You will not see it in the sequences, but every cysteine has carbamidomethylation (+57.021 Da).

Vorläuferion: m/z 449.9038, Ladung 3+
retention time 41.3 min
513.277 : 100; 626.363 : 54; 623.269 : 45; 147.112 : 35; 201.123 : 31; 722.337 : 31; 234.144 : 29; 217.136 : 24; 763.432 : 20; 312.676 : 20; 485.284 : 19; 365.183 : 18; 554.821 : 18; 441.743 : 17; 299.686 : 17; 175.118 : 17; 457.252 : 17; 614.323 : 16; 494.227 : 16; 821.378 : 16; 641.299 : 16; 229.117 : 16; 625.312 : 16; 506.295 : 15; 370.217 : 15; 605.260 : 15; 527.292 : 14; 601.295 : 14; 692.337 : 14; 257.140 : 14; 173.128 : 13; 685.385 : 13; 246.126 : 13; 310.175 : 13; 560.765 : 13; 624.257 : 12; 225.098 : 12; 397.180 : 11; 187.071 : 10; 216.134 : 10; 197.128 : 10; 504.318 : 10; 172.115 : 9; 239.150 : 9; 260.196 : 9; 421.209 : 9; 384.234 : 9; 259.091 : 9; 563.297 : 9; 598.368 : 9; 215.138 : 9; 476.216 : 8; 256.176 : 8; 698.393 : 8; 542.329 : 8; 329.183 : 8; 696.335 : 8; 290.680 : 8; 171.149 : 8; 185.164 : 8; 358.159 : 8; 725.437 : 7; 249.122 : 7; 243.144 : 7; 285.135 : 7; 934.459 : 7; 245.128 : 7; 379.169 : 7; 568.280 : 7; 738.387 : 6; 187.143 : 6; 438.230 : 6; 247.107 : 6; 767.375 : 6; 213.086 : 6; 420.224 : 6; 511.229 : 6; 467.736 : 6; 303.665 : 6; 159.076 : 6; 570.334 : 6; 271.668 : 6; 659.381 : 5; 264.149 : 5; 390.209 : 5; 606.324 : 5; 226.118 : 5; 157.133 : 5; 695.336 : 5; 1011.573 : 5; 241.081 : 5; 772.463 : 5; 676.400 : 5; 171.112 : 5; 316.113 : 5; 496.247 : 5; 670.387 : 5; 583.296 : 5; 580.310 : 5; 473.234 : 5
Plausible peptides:
1) VRQEIVEEMSK, probability 0.99
Elemental formula: C56H98N16O20S
Precursor error: +2.3 ppm
Share of listed intensity explained: 38%
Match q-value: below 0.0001
Protein: Terminal uridylyltransferase 4 (TUT4, Q5TAX3)
Location: 375-385
Organism: Homo sapiens
Precursor neutral mass: 1346.690 Da
Order not fixed by the main ion series: V1-R2
Annotation: 147.112 is y1 +K | 234.144 is y2 +S | 365.183 is y3 +M | 494.227 is y4 +E | 623.269 is y5 +E | 722.337 is y6 +V | 256.176 is b2 +VR | 384.234 is b3 +Q | 513.277 is b4 +E | 257.140 is b4 2+ | 626.363 is b5 +I | 601.295 is b10 2+ | 216.134 is y2-H2O | 476.216 is y4-H2O | 605.260 is y5-H2O | 239.150 is b2-NH3 | 496.247 is b4-NH3 | 485.284 is a4 | 598.368 is a5 | 358.159 is int VEE | 527.292 is int RQEI

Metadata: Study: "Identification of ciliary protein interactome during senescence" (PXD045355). Sample organism: Homo sapiens. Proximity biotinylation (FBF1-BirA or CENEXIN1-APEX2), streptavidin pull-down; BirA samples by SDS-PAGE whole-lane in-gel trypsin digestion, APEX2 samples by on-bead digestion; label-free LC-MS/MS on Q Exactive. Experimental condition: strain: RPTEC/TERT1; material: renal proximal tubular epithelial cells; genotype: APEX2 only; extract: streptavidin enrichment of biotinylated proteins. The enzyme used for digestion was trypsin. Acquisition was done on Q Exactive.